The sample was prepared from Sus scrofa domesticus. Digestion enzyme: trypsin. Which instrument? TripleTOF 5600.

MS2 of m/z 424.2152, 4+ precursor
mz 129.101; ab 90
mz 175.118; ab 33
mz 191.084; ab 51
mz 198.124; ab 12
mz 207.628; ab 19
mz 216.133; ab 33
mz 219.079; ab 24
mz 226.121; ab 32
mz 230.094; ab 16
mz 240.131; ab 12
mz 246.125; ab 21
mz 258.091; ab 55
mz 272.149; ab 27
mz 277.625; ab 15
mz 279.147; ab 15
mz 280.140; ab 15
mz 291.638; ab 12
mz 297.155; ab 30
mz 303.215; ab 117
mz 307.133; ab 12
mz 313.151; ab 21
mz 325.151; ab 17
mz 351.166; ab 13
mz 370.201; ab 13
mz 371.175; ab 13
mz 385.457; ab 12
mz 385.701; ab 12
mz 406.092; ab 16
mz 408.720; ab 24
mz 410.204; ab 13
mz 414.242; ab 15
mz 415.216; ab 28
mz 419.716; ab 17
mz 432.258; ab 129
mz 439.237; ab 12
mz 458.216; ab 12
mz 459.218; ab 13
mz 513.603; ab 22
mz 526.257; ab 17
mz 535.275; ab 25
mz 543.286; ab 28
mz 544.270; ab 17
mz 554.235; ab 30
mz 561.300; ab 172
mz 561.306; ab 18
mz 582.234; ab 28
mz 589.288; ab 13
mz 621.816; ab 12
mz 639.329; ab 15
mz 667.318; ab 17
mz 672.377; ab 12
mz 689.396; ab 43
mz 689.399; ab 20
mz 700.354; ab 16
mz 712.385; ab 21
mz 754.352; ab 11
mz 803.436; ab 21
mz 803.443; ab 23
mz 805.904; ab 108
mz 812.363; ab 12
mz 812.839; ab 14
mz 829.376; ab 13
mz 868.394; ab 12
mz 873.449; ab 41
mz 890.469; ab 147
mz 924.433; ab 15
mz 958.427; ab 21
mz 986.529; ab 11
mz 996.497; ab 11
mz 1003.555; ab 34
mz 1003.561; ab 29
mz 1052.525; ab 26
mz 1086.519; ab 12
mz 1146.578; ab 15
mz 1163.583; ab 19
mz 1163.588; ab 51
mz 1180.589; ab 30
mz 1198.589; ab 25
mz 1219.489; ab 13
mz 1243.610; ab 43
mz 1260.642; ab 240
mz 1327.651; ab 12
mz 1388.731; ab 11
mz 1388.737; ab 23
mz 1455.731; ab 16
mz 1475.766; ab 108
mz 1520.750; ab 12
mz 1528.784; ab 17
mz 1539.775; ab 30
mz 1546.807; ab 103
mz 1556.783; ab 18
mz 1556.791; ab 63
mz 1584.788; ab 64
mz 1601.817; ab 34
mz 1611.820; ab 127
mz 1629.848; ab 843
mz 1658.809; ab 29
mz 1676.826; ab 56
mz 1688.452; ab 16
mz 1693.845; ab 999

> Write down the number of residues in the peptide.
14 residues long.

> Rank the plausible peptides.
M[Oxidation]ASKPC[Carbamidomethyl]ISNKEEKR
Chance of being right: 99%

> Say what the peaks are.
y1 175.118; a2 191.084; y3-H2O 2+ 207.628; b2 219.079; y4-H2O 2+ 272.149; y2 303.215; int(PC[Carbamidomethyl]I) 371.175; y3-H2O 414.242; parent-H2O 4+ 419.716; y3 432.258; int(SNKE) 459.218; y4-H2O 543.286; y4-NH3 544.270; y4 561.300; y10-H2O 2+ 621.816; y5-NH3 672.377; y5 689.396; y6 803.436; y7-NH3 873.449; y7 890.469; y8-NH3 986.529; y8 1003.555; y9 1163.583; b11-CH4SO 1198.589; y10-NH3 1243.610; y10 1260.642; y11 1388.731; b13-CH4SO 1455.731; y12 1475.766; y13-H2O 1528.784; y13 1546.807; parent 1693.845

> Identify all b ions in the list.
b2.